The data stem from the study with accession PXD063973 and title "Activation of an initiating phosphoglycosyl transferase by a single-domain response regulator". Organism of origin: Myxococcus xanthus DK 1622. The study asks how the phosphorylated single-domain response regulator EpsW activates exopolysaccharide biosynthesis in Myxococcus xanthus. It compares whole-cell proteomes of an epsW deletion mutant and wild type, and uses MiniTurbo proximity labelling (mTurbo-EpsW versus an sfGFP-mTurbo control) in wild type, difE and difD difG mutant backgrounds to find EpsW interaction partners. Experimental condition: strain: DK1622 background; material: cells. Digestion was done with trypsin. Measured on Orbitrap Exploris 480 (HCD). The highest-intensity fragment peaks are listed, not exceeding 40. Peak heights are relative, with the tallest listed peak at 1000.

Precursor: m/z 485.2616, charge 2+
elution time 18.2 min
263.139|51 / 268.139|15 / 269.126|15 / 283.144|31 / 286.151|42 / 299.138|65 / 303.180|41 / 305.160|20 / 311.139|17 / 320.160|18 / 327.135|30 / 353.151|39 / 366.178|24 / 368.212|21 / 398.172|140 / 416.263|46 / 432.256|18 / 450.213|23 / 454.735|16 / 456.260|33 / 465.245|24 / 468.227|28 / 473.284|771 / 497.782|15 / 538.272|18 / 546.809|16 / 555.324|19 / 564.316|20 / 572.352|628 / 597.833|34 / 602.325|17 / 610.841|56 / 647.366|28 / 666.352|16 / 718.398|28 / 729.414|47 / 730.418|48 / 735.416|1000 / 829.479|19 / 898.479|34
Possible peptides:
#1 AYYVGLQR 99%
Intensity explained: 82%
Backbone bonds with an ion: 6 of 7
Protein match: Heat shock protein 70 family protein (MXAN_5323, Q1D1K0)
Position in protein: 469-476
Taxon: Myxococcus xanthus
Observed mass: 968.509 Da
Residues whose order the peaks leave open: Q7-R8
Matched peaks:
- y6, 735.416
- y4, 473.284
- y5, 572.352
- b3, 398.172
- internal YY-CO, 299.138
- internal YV, 263.139
- y3, 416.263
- y2-NH3, 286.151
- y2, 303.180
- y7, 898.479
- y4-NH3, 456.260
- internal YY, 327.135
- y6++, 368.212
- y5-NH3, 555.324
- internal YVG, 320.160